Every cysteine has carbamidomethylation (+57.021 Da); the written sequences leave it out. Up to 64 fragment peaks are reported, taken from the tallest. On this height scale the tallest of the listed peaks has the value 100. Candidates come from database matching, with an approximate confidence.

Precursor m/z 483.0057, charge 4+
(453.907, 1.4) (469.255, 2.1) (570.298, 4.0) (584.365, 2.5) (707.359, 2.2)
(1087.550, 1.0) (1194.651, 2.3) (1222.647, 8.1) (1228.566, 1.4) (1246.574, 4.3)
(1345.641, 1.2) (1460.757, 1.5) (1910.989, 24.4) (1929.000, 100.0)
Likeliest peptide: RLWKVCIEHHTFFR
Estimated confidence: 0.90
Lower-ranked matches: none
Modified residues: only the fixed ones
Elemental formula: C90H133N27O19S
Theoretical neutral mass: 1927.9992 Da
Precursor mass error: -2.8 ppm
Intensity explained: 84%
Organism: Mus musculus
Measured neutral mass: 1927.994 Da
Peak labels: y_3 at 469.26, y_4 at 570.30, y_5 at 707.36, y_9 at 1246.57, y_10 at 1345.64, b_4 at 584.37, b_9 at 1222.65, b_10+++ at 453.91, b_11 at 1460.76, y_9-H2O at 1228.57, a_9 at 1194.65, prec at 1929.00

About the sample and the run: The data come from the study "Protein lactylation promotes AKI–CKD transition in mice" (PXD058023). Material from Mus musculus was analysed. Experimental condition: material: kidney. The digest was prepared with trypsin. The instrument was timsTOF Pro. Processing: isotope clusters collapsed and converted to charge 1; other peaks left as measured.